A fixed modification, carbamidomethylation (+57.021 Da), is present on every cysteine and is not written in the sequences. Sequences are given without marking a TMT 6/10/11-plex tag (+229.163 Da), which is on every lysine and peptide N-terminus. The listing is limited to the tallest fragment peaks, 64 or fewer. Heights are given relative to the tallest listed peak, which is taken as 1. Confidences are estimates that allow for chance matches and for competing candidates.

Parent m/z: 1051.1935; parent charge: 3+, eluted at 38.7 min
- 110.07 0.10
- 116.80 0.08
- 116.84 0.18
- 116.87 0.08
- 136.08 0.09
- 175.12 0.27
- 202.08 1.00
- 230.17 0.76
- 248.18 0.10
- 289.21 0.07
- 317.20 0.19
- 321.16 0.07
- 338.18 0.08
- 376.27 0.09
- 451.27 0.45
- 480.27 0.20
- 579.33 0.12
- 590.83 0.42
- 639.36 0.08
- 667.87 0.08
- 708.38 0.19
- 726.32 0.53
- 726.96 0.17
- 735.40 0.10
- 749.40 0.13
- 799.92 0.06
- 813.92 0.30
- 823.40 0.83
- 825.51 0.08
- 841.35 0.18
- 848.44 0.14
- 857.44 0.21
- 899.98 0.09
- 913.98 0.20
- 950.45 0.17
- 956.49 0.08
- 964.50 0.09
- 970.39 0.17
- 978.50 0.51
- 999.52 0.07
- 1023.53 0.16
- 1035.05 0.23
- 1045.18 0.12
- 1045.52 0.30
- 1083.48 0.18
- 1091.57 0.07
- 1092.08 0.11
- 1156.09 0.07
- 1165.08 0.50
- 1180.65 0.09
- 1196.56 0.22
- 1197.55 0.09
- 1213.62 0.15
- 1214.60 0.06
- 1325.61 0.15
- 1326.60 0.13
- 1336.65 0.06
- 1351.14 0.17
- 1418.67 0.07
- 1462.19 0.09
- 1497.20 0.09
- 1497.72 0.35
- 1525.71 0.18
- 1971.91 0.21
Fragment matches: y1 +R (175.12), y2 +Y (338.18), y3 +L (451.27), y5 +CD (726.32), y6 +D (841.35), y7 +E (970.39), y8 +L (1083.48), y9 +L (1196.56), y10 +E (1325.61), y12 +SI (1525.71), y16 (1971.91), y17(2+) +K (1165.08), y20(2+) +VED (1336.65), b1 +S (317.20), b2 +Y (480.27), b3 +V (579.33), b4 +E (708.38), b5 +D (823.40), b6 +K (1180.65), b6(2+) (590.83), b7(2+) +P (639.36), b8(2+) +G (667.87), b9(2+) +Y (749.40), b10(2+) +E (813.92), b11(2+) +S (857.44), b12(2+) +I (913.98), b13(2+) +E (978.50), b14(2+) +L (1035.05), b15(2+) +L (1091.57), b16(2+) +E (1156.09), b17(2+) +D (1213.62), b19(2+) +CD (1351.14), y2-NH3 (321.16), b11-H2O(2+) (848.44), a1 (289.21), prec-H2O(3+) (1045.18), prec-NH3(3+) (1045.52), immonium Y (136.08), cleaved tag (230.17), b15(2+) iso1 (1092.08)
Leading candidate: SYVEDKPGYESIELLEDCDLYR [confident]
PTMs: only the fixed ones; Chemical formula: C134[13C]8H217N29[15N]2O47S; Monoisotopic mass: 3150.5473 Da; Error: +3.6 ppm; Backbone bonds with an ion: 20 of 21; Source protein: Cyclic nucleotide-binding protein (AOB46_10705, A0A0N0ZWU6); Precursor neutral mass: 3150.559 Da; Order taken from the database: C18-D19

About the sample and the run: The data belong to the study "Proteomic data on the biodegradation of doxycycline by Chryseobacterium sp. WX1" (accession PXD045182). Sample source (organism): Chryseobacterium sp. P567. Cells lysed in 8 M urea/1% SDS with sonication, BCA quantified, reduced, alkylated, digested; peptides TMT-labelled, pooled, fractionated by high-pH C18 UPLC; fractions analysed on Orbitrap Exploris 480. Experimental condition: strain: WX1; material: cells; time: 24 h; medium: doxycycline degradation medium. Cleavage enzyme: trypsin. The spectra come from Orbitrap Exploris 480, and fragmentation was by HCD.